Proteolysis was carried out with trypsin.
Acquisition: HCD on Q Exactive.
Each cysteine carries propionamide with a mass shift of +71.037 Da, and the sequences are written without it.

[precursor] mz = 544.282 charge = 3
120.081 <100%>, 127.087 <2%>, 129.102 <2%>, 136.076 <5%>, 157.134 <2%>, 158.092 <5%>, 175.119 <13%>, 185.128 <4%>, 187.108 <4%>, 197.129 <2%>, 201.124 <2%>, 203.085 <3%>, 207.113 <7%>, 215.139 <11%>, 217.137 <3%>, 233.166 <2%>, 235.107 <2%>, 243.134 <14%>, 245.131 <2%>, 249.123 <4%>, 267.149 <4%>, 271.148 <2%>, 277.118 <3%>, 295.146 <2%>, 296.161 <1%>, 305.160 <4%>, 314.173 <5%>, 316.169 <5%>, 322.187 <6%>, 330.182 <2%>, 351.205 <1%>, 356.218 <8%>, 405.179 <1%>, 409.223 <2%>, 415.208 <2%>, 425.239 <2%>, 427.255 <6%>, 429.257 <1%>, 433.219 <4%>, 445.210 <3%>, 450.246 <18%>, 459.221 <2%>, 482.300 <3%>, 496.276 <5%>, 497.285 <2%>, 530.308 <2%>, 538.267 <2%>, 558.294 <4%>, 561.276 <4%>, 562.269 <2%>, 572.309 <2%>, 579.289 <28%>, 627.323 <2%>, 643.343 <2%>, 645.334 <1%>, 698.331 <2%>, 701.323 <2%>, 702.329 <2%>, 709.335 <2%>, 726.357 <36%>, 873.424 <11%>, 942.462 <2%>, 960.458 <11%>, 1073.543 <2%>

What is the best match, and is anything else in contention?
1) LELAMLSFFEQFR [high]

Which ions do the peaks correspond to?
120.081,Imm-F
157.134,internal LA-28
158.092,y1-17
175.119,y1
185.128,internal LA
201.124,internal LS
203.085,internal AM
207.113,internal SF-28
215.139,a2
217.137,internal ML-28
235.107,internal SF
243.134,b2
245.131,internal ML
249.123,internal FE-28
267.149,internal FF-28
277.118,internal FE
295.146,internal FF
296.161,internal ELA-18
305.160,y2-17
314.173,internal ELA
316.169,internal LAM
322.187,y2
356.218,b3
405.179,internal FEQ
427.255,b4
433.219,y3-17
445.210,internal ELAM
450.246,y3
558.294,b5
561.276,y4-18
579.289,y4
709.335,y5-17
726.357,y5
873.424,y6
960.458,y7
1073.543,y8